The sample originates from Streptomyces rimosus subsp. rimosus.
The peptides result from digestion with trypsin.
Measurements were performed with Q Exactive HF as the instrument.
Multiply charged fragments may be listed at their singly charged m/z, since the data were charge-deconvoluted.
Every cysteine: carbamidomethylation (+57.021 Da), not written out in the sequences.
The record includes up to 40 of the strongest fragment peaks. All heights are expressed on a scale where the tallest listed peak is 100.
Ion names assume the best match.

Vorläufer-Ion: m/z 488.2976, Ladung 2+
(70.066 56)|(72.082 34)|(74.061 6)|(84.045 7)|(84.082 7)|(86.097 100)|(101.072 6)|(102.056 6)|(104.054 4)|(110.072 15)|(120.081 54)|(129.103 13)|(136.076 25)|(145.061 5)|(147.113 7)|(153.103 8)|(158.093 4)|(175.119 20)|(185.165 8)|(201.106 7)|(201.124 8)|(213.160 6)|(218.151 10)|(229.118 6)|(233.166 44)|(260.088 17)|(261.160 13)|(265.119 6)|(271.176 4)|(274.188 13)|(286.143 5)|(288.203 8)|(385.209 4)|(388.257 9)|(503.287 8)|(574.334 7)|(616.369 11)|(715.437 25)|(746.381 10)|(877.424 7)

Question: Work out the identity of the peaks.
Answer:
mz,ion
147.11,y1+
218.15,y2+
388.26,y4+
503.29,y5+
616.37,y6+
715.44,y7+
261.16,b2+
129.10,y1-H2O+
201.12,y2-NH3+
233.17,a2+
185.17,int. IV-CO
213.16,int. IV
229.12,int. LD
286.14,int. LDG
385.21,int. VLDG
72.08,immonium V
84.08,immonium K-NH3
86.10,immonium L/I
120.08,immonium F

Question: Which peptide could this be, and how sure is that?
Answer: FIVLDGLAK
Confidence: 0.99

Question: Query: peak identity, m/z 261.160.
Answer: For m/z 261.160, the assignment is b2+: the first 2 residues (FI), charge 1+.

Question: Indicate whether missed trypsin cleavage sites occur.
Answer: It has none.

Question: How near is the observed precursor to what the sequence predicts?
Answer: The computed m/z is 488.2973; the error is therefore +0.6 ppm.